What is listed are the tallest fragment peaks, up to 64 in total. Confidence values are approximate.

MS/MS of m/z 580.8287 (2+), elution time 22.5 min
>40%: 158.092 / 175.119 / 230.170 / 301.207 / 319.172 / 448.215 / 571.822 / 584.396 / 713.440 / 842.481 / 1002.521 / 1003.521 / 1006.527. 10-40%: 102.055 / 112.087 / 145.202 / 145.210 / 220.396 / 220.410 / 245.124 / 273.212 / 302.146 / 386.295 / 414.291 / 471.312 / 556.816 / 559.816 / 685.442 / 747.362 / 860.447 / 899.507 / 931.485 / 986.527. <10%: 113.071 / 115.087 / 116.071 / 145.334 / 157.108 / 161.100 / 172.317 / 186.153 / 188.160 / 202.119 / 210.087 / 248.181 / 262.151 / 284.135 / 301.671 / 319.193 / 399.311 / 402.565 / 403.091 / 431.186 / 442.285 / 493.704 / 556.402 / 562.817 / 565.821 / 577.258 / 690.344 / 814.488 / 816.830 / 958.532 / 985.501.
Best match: [+229.1629]-ALGLEEGSR 0.99
Monoisotopic mass: 1159.6400 Da | Bonds covered: 8 of 8 | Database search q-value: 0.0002
Fragment ions: {"imm. E": 102.055, "imm. R-NH3": 112.087, "y1-H2O": 157.108, "y1-NH3": 158.092, "y1": 175.119, "cleaved tag": 230.170, "y2-NH3": 245.124, "y2": 262.151, "a1": 273.212, "b1": 301.207, "y3-NH3": 302.146, "y3": 319.172, "a2": 386.295, "b2": 414.291, "y4-NH3": 431.186, "y4": 448.215, "b3": 471.312, "a4": 556.402, "precursor-H2O²⁺": 571.822, "y5": 577.258, "b4": 584.396, "a5": 685.442, "y6": 690.344, "b5": 713.440, "y7": 747.362, "a6": 814.488, "b6": 842.481, "y8": 860.447, "b7": 899.507, "b8": 986.527}

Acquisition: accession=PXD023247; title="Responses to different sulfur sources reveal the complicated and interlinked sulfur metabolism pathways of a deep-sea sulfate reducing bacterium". Material from Oceanidesulfovibrio marinus was analysed. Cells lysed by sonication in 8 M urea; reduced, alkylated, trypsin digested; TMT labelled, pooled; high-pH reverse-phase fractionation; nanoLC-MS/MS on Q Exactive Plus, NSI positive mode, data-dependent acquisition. Conditions of this sample: run type: fraction series; strain: CS1; material: cells. Protease: trypsin. Acquisition details: instrument Q Exactive Plus, fragmentation HCD.